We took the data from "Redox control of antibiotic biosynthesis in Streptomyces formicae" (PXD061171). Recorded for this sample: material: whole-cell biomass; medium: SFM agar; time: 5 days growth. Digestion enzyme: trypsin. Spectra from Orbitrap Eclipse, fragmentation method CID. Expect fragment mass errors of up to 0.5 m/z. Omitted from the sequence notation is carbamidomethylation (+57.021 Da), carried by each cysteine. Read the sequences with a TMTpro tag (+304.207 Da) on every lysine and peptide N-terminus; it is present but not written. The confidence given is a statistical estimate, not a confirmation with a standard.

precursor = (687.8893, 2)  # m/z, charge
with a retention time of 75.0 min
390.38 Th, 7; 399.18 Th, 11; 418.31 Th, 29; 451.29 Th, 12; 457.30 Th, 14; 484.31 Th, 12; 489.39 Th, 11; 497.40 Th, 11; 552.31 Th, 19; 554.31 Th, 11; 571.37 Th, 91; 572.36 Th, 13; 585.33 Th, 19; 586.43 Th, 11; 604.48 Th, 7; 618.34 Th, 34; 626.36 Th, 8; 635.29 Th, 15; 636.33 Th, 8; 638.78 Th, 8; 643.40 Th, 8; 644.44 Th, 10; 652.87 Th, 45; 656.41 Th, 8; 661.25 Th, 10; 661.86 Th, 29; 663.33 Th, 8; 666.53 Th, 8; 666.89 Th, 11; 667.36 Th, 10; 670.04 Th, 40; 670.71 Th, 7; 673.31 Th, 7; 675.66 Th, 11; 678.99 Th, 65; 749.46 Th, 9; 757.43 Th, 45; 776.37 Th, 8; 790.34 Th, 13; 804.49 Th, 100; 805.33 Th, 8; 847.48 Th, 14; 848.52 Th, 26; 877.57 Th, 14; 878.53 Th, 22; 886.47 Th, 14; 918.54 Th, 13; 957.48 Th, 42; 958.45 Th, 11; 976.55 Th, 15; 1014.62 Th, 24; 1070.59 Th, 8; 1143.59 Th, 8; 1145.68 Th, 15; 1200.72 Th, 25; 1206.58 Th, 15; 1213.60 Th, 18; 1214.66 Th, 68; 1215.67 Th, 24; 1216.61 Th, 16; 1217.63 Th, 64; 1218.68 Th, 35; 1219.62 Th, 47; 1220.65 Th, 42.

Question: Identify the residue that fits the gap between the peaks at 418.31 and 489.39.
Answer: That is a gap of 71.08, so it matches alanine (A) (residue mass 71.04).

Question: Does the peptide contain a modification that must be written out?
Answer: No, nothing to report.

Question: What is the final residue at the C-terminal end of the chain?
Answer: Arginine, written R.

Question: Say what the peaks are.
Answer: 571.37 [y4] | 757.43 [y6 +GE] | 886.47 [y7 +E] | 957.48 [y8 +A] | 418.31 [b1 +L] | 489.39 [b2 +A] | 618.34 [b3 +E] | 804.49 [b5 +GE] | 1014.62 [b7 +PL] | 1200.72 [b8 +W] | 457.30 [y3-NH3] | 554.31 [y4-NH3] | 390.38 [a1] | 678.99 [precursor-H2O 2+] | 572.36 [y4 isotope] | 805.33 [b5 isotope] | 958.45 [y8 isotope]

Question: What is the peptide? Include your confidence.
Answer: LAEGEPLWR (confidence 99%)

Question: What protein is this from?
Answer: Serine/threonine protein phosphatase (KY5_6116, A0A291QI31), residues 826 to 834.

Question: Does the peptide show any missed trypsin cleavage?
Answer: The peptide contains none.